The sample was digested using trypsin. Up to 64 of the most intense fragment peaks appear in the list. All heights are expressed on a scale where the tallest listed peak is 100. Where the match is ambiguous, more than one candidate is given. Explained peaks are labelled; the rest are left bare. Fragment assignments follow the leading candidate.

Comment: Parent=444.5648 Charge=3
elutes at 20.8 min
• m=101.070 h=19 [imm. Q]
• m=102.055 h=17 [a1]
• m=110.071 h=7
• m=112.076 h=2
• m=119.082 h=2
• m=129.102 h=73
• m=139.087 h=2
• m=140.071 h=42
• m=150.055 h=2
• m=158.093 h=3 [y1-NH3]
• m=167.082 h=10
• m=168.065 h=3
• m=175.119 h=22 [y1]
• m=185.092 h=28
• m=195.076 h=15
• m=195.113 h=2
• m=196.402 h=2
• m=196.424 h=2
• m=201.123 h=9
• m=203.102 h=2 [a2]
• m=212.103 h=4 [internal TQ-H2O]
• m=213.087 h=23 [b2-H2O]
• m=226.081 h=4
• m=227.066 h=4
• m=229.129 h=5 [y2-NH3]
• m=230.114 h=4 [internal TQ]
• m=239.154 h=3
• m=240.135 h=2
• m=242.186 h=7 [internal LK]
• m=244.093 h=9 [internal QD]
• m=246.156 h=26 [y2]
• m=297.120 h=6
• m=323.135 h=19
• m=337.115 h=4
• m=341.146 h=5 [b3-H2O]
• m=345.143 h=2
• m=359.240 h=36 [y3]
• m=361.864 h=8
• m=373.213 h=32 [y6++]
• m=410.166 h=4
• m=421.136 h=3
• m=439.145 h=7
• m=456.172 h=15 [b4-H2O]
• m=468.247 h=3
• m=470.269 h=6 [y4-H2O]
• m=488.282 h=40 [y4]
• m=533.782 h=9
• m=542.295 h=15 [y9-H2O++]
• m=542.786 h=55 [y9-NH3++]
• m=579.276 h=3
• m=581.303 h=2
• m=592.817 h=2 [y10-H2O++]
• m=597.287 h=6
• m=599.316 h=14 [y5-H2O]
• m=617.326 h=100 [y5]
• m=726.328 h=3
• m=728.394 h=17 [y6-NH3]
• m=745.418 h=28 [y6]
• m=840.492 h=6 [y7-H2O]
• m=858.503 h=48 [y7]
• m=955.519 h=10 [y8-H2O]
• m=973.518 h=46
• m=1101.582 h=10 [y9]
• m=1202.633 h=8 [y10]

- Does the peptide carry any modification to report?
  Modifications to report: none.

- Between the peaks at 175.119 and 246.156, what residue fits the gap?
  Delta = 71.037; match: alanine (A) (residue mass 71.037).

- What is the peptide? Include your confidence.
  ETQDLKEELAR
ID confidence: near certain

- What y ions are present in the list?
  y1, y2, y3, y4, y5, y6, y7, y9 and y10.